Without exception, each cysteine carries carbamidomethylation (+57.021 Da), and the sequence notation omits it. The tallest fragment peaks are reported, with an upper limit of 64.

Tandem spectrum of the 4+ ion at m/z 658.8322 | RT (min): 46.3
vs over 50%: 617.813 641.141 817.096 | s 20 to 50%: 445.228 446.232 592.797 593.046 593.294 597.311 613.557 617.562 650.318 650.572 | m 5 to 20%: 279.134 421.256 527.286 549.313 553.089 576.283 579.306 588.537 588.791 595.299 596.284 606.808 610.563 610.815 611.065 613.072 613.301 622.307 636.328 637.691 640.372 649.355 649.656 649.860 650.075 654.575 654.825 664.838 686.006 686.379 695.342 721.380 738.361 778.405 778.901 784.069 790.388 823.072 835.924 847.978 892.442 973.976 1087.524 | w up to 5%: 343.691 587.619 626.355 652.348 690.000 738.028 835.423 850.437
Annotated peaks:
  421.256 y3 +RVF
  549.313 y4 +Q
  686.379 y5 +H
  343.691 y5²⁺
  596.284 y9²⁺
  738.361 y12²⁺ +NGL
  579.306 b10²⁺
  636.328 b11²⁺ +N
  664.838 b12²⁺ +G
  721.380 b13²⁺ +L
  778.405 b14²⁺ +N
  835.423 b15²⁺ +N
  892.442 b16²⁺ +N
  595.299 b16³⁺
  973.976 b17²⁺ +Y
  649.656 b17³⁺
  695.342 b18³⁺ +H
  738.028 b19³⁺ +Q
  823.072 b21³⁺ +RV
  654.575 precursor-NH3⁴⁺
  654.825 precursor-NH3⁴⁺ M+1
  778.901 b14²⁺ M+1
  835.924 b15²⁺ M+1
First choice: RARVPGIEYDNGLNNNYHQRVF (near certain, 99%)
Modified residues: none
Elemental formula: C115H174N38O34
Precursor mass error: -2.2 ppm
Backbone bonds with an ion: 11 of 21
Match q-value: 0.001
Organism: Chlamydomonas reinhardtii
Precursor neutral mass: 2631.300 Da

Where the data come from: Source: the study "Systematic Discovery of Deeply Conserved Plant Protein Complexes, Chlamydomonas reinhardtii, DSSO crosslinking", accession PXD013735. The material is from Chlamydomonas reinhardtii. The sample: run type: fraction series; strain: UTEX 90; material: whole-cell native extract; treatment: DSSO crosslinking (0.5 mM, 1 hour); extract: size exclusion chromatography fraction of native extract; fraction: SEC fraction 19. Protease for the digest: chymotrypsin. The instrument was Orbitrap Fusion Lumos, and the fragmentation method was CID.